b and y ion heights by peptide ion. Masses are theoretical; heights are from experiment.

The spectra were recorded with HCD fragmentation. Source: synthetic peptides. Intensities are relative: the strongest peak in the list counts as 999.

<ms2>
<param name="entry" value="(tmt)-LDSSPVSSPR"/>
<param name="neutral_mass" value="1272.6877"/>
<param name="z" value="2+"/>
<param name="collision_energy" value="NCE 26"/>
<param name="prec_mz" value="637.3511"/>
<peak_list>
<pt mz="175.119" intensity="80" assignment="y1"/>
<pt mz="272.172" intensity="160" assignment="y2"/>
<pt mz="343.254" intensity="320" assignment="b1"/>
<pt mz="458.281" intensity="979" assignment="b2"/>
<pt mz="545.313" intensity="110" assignment="b3"/>
<pt mz="632.345" intensity="230" assignment="b4"/>
<pt mz="642.357" intensity="130" assignment="y6"/>
<pt mz="729.389" intensity="110" assignment="y7"/>
<pt mz="816.421" intensity="999" assignment="y8"/>
<pt mz="828.466" intensity="240" assignment="b6"/>
<pt mz="915.498" intensity="170" assignment="b7"/>
<pt mz="931.448" intensity="420" assignment="y9"/>
<pt mz="1002.531" intensity="390" assignment="b8"/>
</peak_list>
</ms2>

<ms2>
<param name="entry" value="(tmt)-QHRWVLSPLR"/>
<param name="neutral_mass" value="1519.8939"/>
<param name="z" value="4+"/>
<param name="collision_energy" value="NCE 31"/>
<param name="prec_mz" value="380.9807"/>
<peak_list>
<pt mz="175.119" intensity="400" assignment="y1"/>
<pt mz="193.132" intensity="220" assignment="y3²⁺"/>
<pt mz="217.801" intensity="10" assignment="b3³⁺"/>
<pt mz="236.648" intensity="10" assignment="y4²⁺"/>
<pt mz="248.147" intensity="10" assignment="b2²⁺"/>
<pt mz="279.828" intensity="140" assignment="b4³⁺"/>
<pt mz="288.203" intensity="280" assignment="y2"/>
<pt mz="312.850" intensity="40" assignment="b5³⁺"/>
<pt mz="326.198" intensity="490" assignment="b3²⁺"/>
<pt mz="358.229" intensity="50" assignment="b1"/>
<pt mz="379.556" intensity="30" assignment="b7³⁺"/>
<pt mz="385.256" intensity="819" assignment="y3"/>
<pt mz="419.238" intensity="500" assignment="b4²⁺"/>
<pt mz="468.772" intensity="999" assignment="b5²⁺"/>
<pt mz="472.288" intensity="430" assignment="y4"/>
<pt mz="495.288" intensity="40" assignment="b2"/>
<pt mz="513.814" intensity="10" assignment="y8²⁺"/>
<pt mz="525.314" intensity="310" assignment="b6²⁺"/>
<pt mz="568.830" intensity="50" assignment="b7²⁺"/>
<pt mz="585.372" intensity="60" assignment="y5"/>
<pt mz="651.389" intensity="20" assignment="b3"/>
<pt mz="936.537" intensity="20" assignment="b5"/>
</peak_list>
</ms2>

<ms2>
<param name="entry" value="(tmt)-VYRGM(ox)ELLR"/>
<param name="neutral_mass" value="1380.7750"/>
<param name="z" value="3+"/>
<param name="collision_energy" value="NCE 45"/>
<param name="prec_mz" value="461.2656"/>
<peak_list>
<pt mz="175.119" intensity="999" assignment="y1"/>
<pt mz="288.203" intensity="170" assignment="y2"/>
<pt mz="324.705" intensity="110" assignment="b3²⁺"/>
<pt mz="329.239" intensity="649" assignment="b1"/>
<pt mz="353.216" intensity="70" assignment="b4²⁺"/>
<pt mz="401.287" intensity="260" assignment="y3"/>
<pt mz="426.734" intensity="20" assignment="b5²⁺"/>
<pt mz="491.255" intensity="20" assignment="b6²⁺"/>
<pt mz="492.302" intensity="240" assignment="b2"/>
<pt mz="530.330" intensity="240" assignment="y4"/>
<pt mz="734.387" intensity="40" assignment="y6"/>
<pt mz="890.488" intensity="10" assignment="y7"/>
</peak_list>
</ms2>

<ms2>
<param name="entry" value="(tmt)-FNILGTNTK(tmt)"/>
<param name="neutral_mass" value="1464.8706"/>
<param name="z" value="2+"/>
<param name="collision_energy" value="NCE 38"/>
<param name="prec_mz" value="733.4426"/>
<peak_list>
<pt mz="376.276" intensity="410" assignment="y1"/>
<pt mz="377.239" intensity="529" assignment="b1"/>
<pt mz="477.323" intensity="260" assignment="y2"/>
<pt mz="491.282" intensity="999" assignment="b2"/>
<pt mz="591.366" intensity="240" assignment="y3"/>
<pt mz="604.366" intensity="689" assignment="b3"/>
<pt mz="692.414" intensity="180" assignment="y4"/>
<pt mz="717.450" intensity="430" assignment="b4"/>
<pt mz="749.435" intensity="729" assignment="y5"/>
<pt mz="774.471" intensity="160" assignment="b5"/>
<pt mz="862.520" intensity="460" assignment="y6"/>
<pt mz="875.519" intensity="100" assignment="b6"/>
<pt mz="975.604" intensity="100" assignment="y7"/>
<pt mz="989.562" intensity="90" assignment="b7"/>
<pt mz="1089.646" intensity="180" assignment="y8"/>
</peak_list>
</ms2>

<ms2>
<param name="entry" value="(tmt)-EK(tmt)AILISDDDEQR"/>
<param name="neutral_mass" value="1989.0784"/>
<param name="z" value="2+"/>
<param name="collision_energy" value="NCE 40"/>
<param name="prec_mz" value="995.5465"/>
<peak_list>
<pt mz="175.119" intensity="809" assignment="y1"/>
<pt mz="303.178" intensity="999" assignment="y2"/>
<pt mz="359.213" intensity="220" assignment="b1"/>
<pt mz="432.220" intensity="999" assignment="y3"/>
<pt mz="547.247" intensity="819" assignment="y4"/>
<pt mz="563.884" intensity="100" assignment="b6²⁺"/>
<pt mz="607.400" intensity="60" assignment="b7²⁺"/>
<pt mz="662.274" intensity="819" assignment="y5"/>
<pt mz="664.913" intensity="70" assignment="b8²⁺"/>
<pt mz="716.471" intensity="599" assignment="b2"/>
<pt mz="722.427" intensity="120" assignment="b9²⁺"/>
<pt mz="777.301" intensity="90" assignment="y6"/>
<pt mz="779.940" intensity="220" assignment="b10²⁺"/>
<pt mz="787.508" intensity="579" assignment="b3"/>
<pt mz="816.444" intensity="110" assignment="y12²⁺"/>
<pt mz="844.461" intensity="60" assignment="b11²⁺"/>
<pt mz="864.333" intensity="110" assignment="y7"/>
<pt mz="900.592" intensity="440" assignment="b4"/>
<pt mz="977.417" intensity="160" assignment="y8"/>
<pt mz="1013.676" intensity="420" assignment="b5"/>
<pt mz="1090.501" intensity="150" assignment="y9"/>
<pt mz="1126.760" intensity="130" assignment="b6"/>
<pt mz="1203.585" intensity="80" assignment="y10"/>
<pt mz="1274.622" intensity="140" assignment="y11"/>
<pt mz="1328.819" intensity="130" assignment="b8"/>
<pt mz="1443.846" intensity="60" assignment="b9"/>
<pt mz="1558.873" intensity="100" assignment="b10"/>
<pt mz="1815.974" intensity="60" assignment="b12"/>
</peak_list>
</ms2>

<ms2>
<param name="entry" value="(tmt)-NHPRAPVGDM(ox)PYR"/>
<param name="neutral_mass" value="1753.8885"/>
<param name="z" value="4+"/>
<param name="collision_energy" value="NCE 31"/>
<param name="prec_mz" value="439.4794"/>
<peak_list>
<pt mz="175.119" intensity="140" assignment="y1"/>
<pt mz="218.121" intensity="90" assignment="y3²⁺"/>
<pt mz="241.140" intensity="40" assignment="b2²⁺"/>
<pt mz="269.159" intensity="60" assignment="b5³⁺"/>
<pt mz="291.639" intensity="20" assignment="y4²⁺"/>
<pt mz="301.510" intensity="40" assignment="b6³⁺"/>
<pt mz="334.533" intensity="20" assignment="b7³⁺"/>
<pt mz="338.182" intensity="80" assignment="y2"/>
<pt mz="344.213" intensity="60" assignment="b1"/>
<pt mz="353.540" intensity="20" assignment="b8³⁺"/>
<pt mz="367.717" intensity="50" assignment="b4²⁺"/>
<pt mz="391.882" intensity="230" assignment="b9³⁺"/>
<pt mz="403.235" intensity="140" assignment="b5²⁺"/>
<pt mz="435.235" intensity="669" assignment="y3"/>
<pt mz="440.894" intensity="20" assignment="b10³⁺"/>
<pt mz="451.762" intensity="20" assignment="b6²⁺"/>
<pt mz="481.272" intensity="90" assignment="b2"/>
<pt mz="501.296" intensity="100" assignment="b7²⁺"/>
<pt mz="529.806" intensity="160" assignment="b8²⁺"/>
<pt mz="578.325" intensity="10" assignment="b3"/>
<pt mz="582.270" intensity="30" assignment="y4"/>
<pt mz="587.320" intensity="999" assignment="b9²⁺"/>
<pt mz="637.819" intensity="20" assignment="y11²⁺"/>
<pt mz="660.838" intensity="30" assignment="b10²⁺"/>
<pt mz="754.319" intensity="20" assignment="y6"/>
</peak_list>
</ms2>

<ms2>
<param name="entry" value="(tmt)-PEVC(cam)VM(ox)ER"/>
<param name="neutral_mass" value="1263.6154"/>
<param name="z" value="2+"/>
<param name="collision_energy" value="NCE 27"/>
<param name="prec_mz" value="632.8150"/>
<peak_list>
<pt mz="175.119" intensity="999" assignment="y1"/>
<pt mz="304.162" intensity="90" assignment="y2"/>
<pt mz="456.266" intensity="719" assignment="b2"/>
<pt mz="555.334" intensity="270" assignment="b3"/>
<pt mz="710.296" intensity="190" assignment="y5"/>
<pt mz="715.365" intensity="280" assignment="b4"/>
<pt mz="809.364" intensity="380" assignment="y6"/>
<pt mz="814.433" intensity="360" assignment="b5"/>
<pt mz="961.468" intensity="230" assignment="b6"/>
<pt mz="1090.511" intensity="380" assignment="b7"/>
</peak_list>
</ms2>

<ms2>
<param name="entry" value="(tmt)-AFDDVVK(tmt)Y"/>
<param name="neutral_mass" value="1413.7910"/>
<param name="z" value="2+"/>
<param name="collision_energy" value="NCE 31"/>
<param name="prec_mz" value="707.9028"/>
<peak_list>
<pt mz="182.081" intensity="60" assignment="y1"/>
<pt mz="301.207" intensity="90" assignment="b1"/>
<pt mz="448.276" intensity="40" assignment="b2"/>
<pt mz="539.339" intensity="90" assignment="y2"/>
<pt mz="563.303" intensity="170" assignment="b3"/>
<pt mz="617.366" intensity="999" assignment="b7²⁺"/>
<pt mz="638.407" intensity="60" assignment="y3"/>
<pt mz="678.330" intensity="230" assignment="b4"/>
<pt mz="737.476" intensity="150" assignment="y4"/>
<pt mz="777.398" intensity="80" assignment="b5"/>
<pt mz="852.503" intensity="150" assignment="y5"/>
<pt mz="876.466" intensity="90" assignment="b6"/>
<pt mz="967.530" intensity="60" assignment="y6"/>
<pt mz="1114.598" intensity="90" assignment="y7"/>
<pt mz="1233.724" intensity="20" assignment="b7"/>
</peak_list>
</ms2>

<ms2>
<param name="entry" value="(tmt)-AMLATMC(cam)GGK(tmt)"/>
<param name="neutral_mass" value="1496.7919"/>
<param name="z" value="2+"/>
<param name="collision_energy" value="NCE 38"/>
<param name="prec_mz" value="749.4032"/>
<peak_list>
<pt mz="301.207" intensity="779" assignment="b1"/>
<pt mz="376.276" intensity="170" assignment="y1"/>
<pt mz="432.248" intensity="999" assignment="b2"/>
<pt mz="490.319" intensity="380" assignment="y3"/>
<pt mz="545.332" intensity="659" assignment="b3"/>
<pt mz="616.369" intensity="529" assignment="b4"/>
<pt mz="650.349" intensity="460" assignment="y4"/>
<pt mz="717.417" intensity="340" assignment="b5"/>
<pt mz="781.390" intensity="320" assignment="y5"/>
<pt mz="848.457" intensity="120" assignment="b6"/>
<pt mz="882.438" intensity="380" assignment="y6"/>
<pt mz="953.475" intensity="410" assignment="y7"/>
<pt mz="1008.488" intensity="80" assignment="b7"/>
<pt mz="1065.509" intensity="50" assignment="b8"/>
<pt mz="1066.559" intensity="190" assignment="y8"/>
<pt mz="1122.531" intensity="30" assignment="b9"/>
<pt mz="1197.599" intensity="160" assignment="y9"/>
</peak_list>
</ms2>